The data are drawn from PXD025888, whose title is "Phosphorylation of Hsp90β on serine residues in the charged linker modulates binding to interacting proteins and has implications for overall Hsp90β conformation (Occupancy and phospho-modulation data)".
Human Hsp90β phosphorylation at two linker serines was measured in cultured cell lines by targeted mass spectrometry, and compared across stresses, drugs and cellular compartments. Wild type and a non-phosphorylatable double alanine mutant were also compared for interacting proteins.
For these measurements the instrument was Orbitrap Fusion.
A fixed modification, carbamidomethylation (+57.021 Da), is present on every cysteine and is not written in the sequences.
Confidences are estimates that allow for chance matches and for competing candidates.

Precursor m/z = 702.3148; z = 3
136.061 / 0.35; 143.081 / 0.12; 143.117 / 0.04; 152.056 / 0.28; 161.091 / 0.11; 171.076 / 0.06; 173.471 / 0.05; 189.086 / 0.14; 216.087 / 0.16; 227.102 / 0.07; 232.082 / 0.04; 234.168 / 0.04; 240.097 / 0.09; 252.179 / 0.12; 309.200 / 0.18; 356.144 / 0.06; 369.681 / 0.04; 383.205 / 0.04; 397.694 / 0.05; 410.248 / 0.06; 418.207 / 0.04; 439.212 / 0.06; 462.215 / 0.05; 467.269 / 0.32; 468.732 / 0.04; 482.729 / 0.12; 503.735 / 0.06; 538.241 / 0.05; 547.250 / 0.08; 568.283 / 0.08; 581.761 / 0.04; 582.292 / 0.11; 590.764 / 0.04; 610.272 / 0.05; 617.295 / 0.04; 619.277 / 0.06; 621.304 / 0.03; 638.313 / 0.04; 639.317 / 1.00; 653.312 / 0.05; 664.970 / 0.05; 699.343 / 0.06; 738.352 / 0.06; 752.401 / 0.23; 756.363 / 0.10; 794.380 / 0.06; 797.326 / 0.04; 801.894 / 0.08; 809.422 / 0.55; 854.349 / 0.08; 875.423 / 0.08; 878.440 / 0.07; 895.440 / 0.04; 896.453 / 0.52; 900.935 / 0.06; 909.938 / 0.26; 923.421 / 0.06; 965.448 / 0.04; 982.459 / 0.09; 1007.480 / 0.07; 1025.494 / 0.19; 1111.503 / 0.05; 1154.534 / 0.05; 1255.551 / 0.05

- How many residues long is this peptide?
  A total of 20 residues.

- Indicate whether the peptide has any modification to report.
  Yes, it is modified: phosphorylation on S3, a heavy SILAC label on R5 and a heavy SILAC label on K20.

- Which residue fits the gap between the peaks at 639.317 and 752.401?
  Gap: 113.084 | Match: leucine or isoleucine (L/I) | Residue mass: 113.084

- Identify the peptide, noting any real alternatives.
  STS[Phospho]FR[Label:13C(6)15N(4)]QGPEESGLGDGTGPK[Label:13C(6)15N(2)], very likely

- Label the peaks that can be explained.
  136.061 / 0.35 none; 143.081 / 0.12 none; 143.117 / 0.04 none; 152.056 / 0.28 none; 161.091 / 0.11 a2; 171.076 / 0.06 b2-H2O; 173.471 / 0.05 none; 189.086 / 0.14 b2; 216.087 / 0.16 none; 227.102 / 0.07 int PE; 232.082 / 0.04 none; 234.168 / 0.04 y2-H2O; 240.097 / 0.09 none; 252.179 / 0.12 y2; 309.200 / 0.18 y3; 356.144 / 0.06 int PEE; 369.681 / 0.04 none; 383.205 / 0.04 none; 397.694 / 0.05 none; 410.248 / 0.06 y4; 418.207 / 0.04 none; 439.212 / 0.06 none; 462.215 / 0.05 none; 467.269 / 0.32 y5; 468.732 / 0.04 none; 482.729 / 0.12 none; 503.735 / 0.06 none; 538.241 / 0.05 none; 547.250 / 0.08 none; 568.283 / 0.08 none; 581.761 / 0.04 none; 582.292 / 0.11 y6; 590.764 / 0.04 none; 610.272 / 0.05 none; 617.295 / 0.04 y13-H2O²⁺; 619.277 / 0.06 none; 621.304 / 0.03 y7-H2O; 638.313 / 0.04 none; 639.317 / 1.00 y7; 653.312 / 0.05 none; 664.970 / 0.05 none; 699.343 / 0.06 b6-H3PO4; 738.352 / 0.06 none; 752.401 / 0.23 y8; 756.363 / 0.10 b7-H3PO4; 794.380 / 0.06 none; 797.326 / 0.04 b6; 801.894 / 0.08 y16²⁺; 809.422 / 0.55 y9; 854.349 / 0.08 b7; 875.423 / 0.08 y17²⁺; 878.440 / 0.07 y10-H2O; 895.440 / 0.04 none; 896.453 / 0.52 y10; 900.935 / 0.06 none; 909.938 / 0.26 y18-H3PO4²⁺; 923.421 / 0.06 none; 965.448 / 0.04 none; 982.459 / 0.09 b9-H3PO4; 1007.480 / 0.07 y11-H2O; 1025.494 / 0.19 y11; 1111.503 / 0.05 b10-H3PO4; 1154.534 / 0.05 y12; 1255.551 / 0.05 b12-H3PO4